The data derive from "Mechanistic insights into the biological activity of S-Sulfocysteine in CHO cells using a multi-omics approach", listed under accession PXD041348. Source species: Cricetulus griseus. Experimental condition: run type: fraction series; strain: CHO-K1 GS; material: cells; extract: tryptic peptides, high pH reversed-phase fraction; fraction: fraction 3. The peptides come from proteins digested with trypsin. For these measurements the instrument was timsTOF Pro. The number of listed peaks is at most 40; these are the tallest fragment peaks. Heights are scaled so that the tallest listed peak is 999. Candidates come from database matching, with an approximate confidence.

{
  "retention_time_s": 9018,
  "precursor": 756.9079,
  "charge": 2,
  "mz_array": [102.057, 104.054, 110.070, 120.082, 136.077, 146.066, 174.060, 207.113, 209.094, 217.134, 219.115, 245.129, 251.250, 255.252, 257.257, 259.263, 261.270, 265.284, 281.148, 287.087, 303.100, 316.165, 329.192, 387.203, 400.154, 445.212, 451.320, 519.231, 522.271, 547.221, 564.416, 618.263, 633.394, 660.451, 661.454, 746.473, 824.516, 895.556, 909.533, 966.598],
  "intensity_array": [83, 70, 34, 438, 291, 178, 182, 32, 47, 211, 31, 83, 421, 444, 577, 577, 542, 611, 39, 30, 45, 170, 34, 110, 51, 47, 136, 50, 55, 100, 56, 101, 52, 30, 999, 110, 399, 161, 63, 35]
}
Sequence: [Acetyl]-MEPFAAYPLK[TMTpro] (confidence 0.99)
Mods: acetylation on the N-terminus and a TMTpro tag on K10 | Chemical formula: C66[13C]7H110N12[15N]2O18S | Calculated mass: 1511.8019 Da | Matched intensity: 49% | Bonds covered: 8 of 9 | Source protein: Glutathione peroxidase (Gpx8, A0A9J7JGT2) | Residues: 1-10 | Measured neutral mass: 1511.801 Da | Order not shown by the fragments: P8-L9
Ion assignments:
y1+	451.320
y3+	661.454
y4+	824.516
y5+	895.556
y6+	966.598
b1+	174.060
b2+	303.100
b3+	400.154
b4+	547.221
b5+	618.263
a1+	146.066
internal PF-CO	217.134
internal PF	245.129
internal PFA	316.165
internal PFAA	387.203
M immonium	104.054
F immonium	120.082
Y immonium	136.077